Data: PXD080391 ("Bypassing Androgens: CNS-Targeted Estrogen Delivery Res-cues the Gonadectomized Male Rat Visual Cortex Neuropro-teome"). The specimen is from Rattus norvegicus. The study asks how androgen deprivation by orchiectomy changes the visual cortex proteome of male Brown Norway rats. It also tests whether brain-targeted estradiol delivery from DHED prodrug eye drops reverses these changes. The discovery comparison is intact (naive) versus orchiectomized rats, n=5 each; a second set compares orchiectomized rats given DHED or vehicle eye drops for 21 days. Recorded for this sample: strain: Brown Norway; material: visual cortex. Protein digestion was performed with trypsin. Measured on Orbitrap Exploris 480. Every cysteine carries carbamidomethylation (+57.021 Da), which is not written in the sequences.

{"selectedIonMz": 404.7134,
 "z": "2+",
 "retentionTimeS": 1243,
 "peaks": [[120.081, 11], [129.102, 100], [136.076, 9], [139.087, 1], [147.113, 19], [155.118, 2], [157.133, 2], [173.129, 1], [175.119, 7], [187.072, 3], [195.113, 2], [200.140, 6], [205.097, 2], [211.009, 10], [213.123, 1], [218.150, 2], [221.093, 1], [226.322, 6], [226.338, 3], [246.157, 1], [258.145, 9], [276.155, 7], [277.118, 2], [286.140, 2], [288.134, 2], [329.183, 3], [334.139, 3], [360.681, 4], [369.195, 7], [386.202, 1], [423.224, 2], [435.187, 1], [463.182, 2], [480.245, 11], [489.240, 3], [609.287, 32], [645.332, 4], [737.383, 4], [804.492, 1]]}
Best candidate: AKADFEK, 99%
Calculated mass: 807.4127 Da
Mass error: -0.5 ppm
Share of listed intensity explained: 72%
Cleavages seen: 5 of 6
Organism: Rattus norvegicus
Observed mass: 807.412 Da
Order taken from the database: A3-D4
Assigned peaks: 147.11 (y1), 276.16 (y2), 423.22 (y3), 609.29 (y5), 737.38 (y6), 369.20 (y6^2), 200.14 (b2), 386.20 (b4), 129.10 (y1-H2O), 258.15 (y2-H2O), 360.68 (y6-NH3^2), 334.14 (ADF internal), 463.18 (ADFE internal), 120.08 (immonium F)